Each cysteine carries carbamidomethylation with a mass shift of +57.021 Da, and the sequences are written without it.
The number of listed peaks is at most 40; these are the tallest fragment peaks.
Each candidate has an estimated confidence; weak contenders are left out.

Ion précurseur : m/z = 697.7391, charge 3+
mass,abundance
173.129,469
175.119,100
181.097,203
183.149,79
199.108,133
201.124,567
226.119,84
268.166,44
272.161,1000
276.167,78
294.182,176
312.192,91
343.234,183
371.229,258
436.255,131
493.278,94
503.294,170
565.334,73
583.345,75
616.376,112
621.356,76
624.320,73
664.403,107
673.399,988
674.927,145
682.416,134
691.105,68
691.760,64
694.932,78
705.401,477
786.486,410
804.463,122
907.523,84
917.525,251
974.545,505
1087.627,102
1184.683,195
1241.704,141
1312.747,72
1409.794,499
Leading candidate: TVAVPTIPAGPLGMLGINITR
Confidence: 0.99
Modified residues: none | Elemental formula: C94H163N25O26S | Monoisotopic mass: 2090.1922 Da | Error: +1.6 ppm | Matched intensity: 91% | Cleavages seen: 16 of 20 | Organism: Synechocystis sp. | Order not shown by the fragments: T1-V2, P5-I7, N18-I19
Assigned peaks: b3+ 272.161 | y6+ 673.399 | b2+ 201.124 | y9+ 974.545 | y14+ 1409.794 | y14++ 705.401 | a2+ 173.129 | y7+ 786.486 | b4+ 371.229 | y8+ 917.525 | internal PT-H2O 181.097 | y11+ 1184.683 | a4+ 343.234 | internal PTI-H2O 294.182 | y4+ 503.294 | y12+ 1241.704 | b7+ 682.416 | internal PT 199.108 | internal PAGPL 436.255 | y5+ 616.376 | b7-H2O+ 664.403 | y10+ 1087.627 | y1+ 175.119 | internal PAGPLG 493.278 | internal PTI 312.192 | internal PAG 226.119 | b10+ 907.523 | y2+ 276.167 | y12++ 621.356 | y13+ 1312.747 | internal AVP 268.166

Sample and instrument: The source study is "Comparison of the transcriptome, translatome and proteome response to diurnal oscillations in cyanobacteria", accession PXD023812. Taxonomy: Synechocystis sp. PCC 6803 substr. GT-I. The sample: strain: PCC 6803 substrain GT-I; material: cells; medium: BG-11; setting: turbidostat photobioreactor, artificial day-night light regime, 7% CO2. Proteolysis: trypsin. Mass spectrometer: Q Exactive HF. Fragmentation method: HCD.